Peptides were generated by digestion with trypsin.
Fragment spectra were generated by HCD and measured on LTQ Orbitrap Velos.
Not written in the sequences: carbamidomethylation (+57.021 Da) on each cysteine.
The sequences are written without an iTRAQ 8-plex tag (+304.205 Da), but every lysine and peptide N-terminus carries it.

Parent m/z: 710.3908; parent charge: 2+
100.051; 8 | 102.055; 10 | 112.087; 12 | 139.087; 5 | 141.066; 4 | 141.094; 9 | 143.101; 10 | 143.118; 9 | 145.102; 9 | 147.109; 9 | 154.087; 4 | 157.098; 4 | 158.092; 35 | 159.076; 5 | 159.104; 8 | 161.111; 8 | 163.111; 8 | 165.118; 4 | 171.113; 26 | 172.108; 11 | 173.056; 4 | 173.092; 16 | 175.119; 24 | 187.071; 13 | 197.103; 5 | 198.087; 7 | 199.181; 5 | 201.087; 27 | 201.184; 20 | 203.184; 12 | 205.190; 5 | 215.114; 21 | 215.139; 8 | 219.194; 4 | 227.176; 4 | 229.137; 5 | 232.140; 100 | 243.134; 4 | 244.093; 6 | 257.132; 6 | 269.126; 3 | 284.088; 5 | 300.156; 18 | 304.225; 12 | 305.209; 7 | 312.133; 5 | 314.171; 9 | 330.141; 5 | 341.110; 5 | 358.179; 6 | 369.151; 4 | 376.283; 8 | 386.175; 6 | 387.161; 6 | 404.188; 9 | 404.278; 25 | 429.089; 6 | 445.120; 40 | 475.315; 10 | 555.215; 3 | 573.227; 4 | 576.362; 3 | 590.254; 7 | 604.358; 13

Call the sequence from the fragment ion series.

Precursor record: m/z 710.3908 | charge 2+ | neutral mass 1418.767 Da.

Series: y; read from: C-terminus; start: water plus a proton (19.018):
y1 175.119: +156.101 = R
y2 232.140: +57.021 = G
y4 404.188: +172.048 = a gap, perhaps D + G
y? 590.254: +186.066 = a gap, perhaps W, or A + D, or E + G
Last y -> MH+ (whole peptide): 829.52 = a gap of unknown composition

b series, read from the N-terminus, starting from a proton (1.007):
b1 404.278: +403.271 = V with the terminal +304.21
b2 475.315: +71.037 = A
b3 604.358: +129.043 = E

b 604.358 plus y 590.254 differs from the neutral mass plus two protons by 226.17 = tentatively L/I + L/I

Partial sequence: VAE{226.17}{186.066}{172.048}GR.

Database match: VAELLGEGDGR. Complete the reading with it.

226.17: LL, 226.168 by calculation
186.066: GE, 186.064 by calculation
172.048: GD, 172.048 by calculation
The peptide's calculated mass is 1418.767 Da.

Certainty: firm
Assigned peaks:
| m/z | ion |
|---|---|
| 175.119 | y1+ |
| 232.140 | y2+ |
| 404.188 | y4+ |
| 590.254 | y6+ |
| 404.278 | b1+ |
| 475.315 | b2+ |
| 604.358 | b3+ |
| 158.092 | y1-NH3+ |
| 215.114 | y2-NH3+ |
| 330.141 | y3-NH3+ |
| 386.175 | y4-H2O+ |
| 387.161 | y4-NH3+ |
| 573.227 | y6-NH3+ |
| 376.283 | a1+ |
| 576.362 | a3+ |
| 244.093 | int GEG |
| 300.156 | int LGE |
| 314.171 | int AEL |
| 102.055 | imm(E) |
| 112.087 | imm(R-NH3) |
| 305.209 | cleaved tag |